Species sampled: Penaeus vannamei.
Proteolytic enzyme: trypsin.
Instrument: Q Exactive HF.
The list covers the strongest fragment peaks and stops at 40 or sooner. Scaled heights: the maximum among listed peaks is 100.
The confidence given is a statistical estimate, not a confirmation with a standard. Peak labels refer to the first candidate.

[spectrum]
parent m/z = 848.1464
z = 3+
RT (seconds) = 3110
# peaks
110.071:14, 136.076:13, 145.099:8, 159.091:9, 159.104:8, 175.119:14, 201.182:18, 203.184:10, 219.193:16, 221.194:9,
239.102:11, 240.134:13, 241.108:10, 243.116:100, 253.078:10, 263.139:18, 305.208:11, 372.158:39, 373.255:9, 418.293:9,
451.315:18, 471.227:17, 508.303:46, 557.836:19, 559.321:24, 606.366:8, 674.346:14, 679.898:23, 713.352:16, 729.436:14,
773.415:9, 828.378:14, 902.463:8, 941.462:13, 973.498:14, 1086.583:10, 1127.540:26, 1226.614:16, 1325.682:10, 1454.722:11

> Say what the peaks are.
  175.119 y1 +R
  373.255 y3 +VV
  559.321 y5 +AD
  508.303 b3^2+ +[+304.2054]-K[+304.2054]YD
  557.836 b4^2+ +V
  606.366 b5^2+ +P
  679.898 b6^2+ +F
  729.436 b7^2+ +V
  136.076 imm Y

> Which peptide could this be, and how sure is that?
[+304.2054]-K[+304.2054]YDVPFVLAEVNADVVR
Conf.: secure

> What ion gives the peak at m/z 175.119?
m/z 175.119 represents y1, namely the last residue (R), charge 1+.

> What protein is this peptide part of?
protein-glutamine gamma-glutamyltransferase (A8QL63), residues 443 to 459 (other genes whose proteins hold it: 1).